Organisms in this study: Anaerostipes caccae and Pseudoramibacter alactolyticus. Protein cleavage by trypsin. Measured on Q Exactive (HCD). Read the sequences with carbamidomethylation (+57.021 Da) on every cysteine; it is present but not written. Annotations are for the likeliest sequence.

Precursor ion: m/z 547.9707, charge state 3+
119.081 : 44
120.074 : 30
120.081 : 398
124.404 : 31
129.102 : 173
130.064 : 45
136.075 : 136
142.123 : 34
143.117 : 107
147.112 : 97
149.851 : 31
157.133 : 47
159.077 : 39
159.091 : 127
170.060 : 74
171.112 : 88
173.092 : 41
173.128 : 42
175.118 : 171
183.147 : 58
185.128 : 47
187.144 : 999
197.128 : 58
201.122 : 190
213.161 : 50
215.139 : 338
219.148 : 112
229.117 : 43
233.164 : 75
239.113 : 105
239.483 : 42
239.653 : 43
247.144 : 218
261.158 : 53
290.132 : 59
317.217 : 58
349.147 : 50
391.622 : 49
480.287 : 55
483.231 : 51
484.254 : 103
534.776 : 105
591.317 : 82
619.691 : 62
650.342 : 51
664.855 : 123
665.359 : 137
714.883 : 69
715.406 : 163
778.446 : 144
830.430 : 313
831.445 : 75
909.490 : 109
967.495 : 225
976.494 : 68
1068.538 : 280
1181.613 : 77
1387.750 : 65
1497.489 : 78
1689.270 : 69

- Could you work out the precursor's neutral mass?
  The calculation (m/z − 1.00728) × 3 returns 1640.890 Da.

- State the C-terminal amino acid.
  Arginine, written R.

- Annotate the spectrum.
  175.118 (y1 +R); 715.406 (y6); 830.430 (y7 +D); 967.495 (y8 +H); 484.254 (y8++); 1068.538 (y9 +T); 534.776 (y9++); 1181.613 (y10 +I); 591.317 (y10++); 664.855 (y11++ +F); 215.139 (b2 +TI); 197.128 (b2-H2O); 909.490 (b8-H2O); 187.144 (a2); 157.133 (int(AL-CO)); 185.128 (int(AL)); 201.122 (int(DL-CO)); 213.161 (int(IV)); 219.148 (int(VF-CO)); 229.117 (int(DL)); 233.164 (int(FI-CO)); 239.113 (int(TH)); 247.144 (int(VF)); 261.158 (int(FI)); 120.081 (F immonium); 665.359 (y11++ isotope)

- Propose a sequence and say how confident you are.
  TIVFITHDLNEALR [99%]

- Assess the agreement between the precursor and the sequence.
  m/z (calc) = 547.9701; error = +1.0 ppm.